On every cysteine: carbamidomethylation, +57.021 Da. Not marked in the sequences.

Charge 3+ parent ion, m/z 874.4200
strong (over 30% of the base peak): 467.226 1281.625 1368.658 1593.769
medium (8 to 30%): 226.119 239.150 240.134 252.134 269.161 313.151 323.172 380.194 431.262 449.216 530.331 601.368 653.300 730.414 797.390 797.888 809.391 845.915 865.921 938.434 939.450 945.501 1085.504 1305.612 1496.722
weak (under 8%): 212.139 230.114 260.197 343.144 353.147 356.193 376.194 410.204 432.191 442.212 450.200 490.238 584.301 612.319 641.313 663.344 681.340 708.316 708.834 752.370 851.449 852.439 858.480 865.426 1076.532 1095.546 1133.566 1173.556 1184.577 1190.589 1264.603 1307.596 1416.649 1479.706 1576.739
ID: SARGQSTGKGPPQSPVFEGVYNNSR as its M+1 isotope (confidence 0.50); SARGQ[+0.9840]STGKGPPQSPVFEGVYNNSR (confidence 0.40)
The 1 Da shift has two readings: isotope or deamidation.
Protein's organism: Homo sapiens
Labelled peaks under the best match: y3 +NSR 376.194; y4 +N 490.238; y5 +Y 653.300; y6 +V 752.370; y7 +G 809.391; y8 +E 938.434; y9 +F 1085.504; y10 +V 1184.577; y11 +P 1281.625; y11²⁺ 641.313; y12 +S 1368.658; y13 +Q 1496.722; y14 +P 1593.769; y14²⁺ 797.390; y15²⁺ +P 845.915; y11-NH3 1264.603; y14-NH3 1576.739; y16-H2O²⁺ 865.426; int. PQ 226.119; int. GPP 252.134; int. PQS 313.151; int. PPQ 323.172; int. GPPQ 380.194; int. PPQS 410.204; y14²⁺ 13C 797.888; y16-H2O²⁺ 13C 865.921

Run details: The sample comes from Homo sapiens. Experimental condition: strain: UT-7; material: cultured cells; fraction: SCX fraction 2; method: Q Exactive, label-free. Note that fragmentation was by HCD.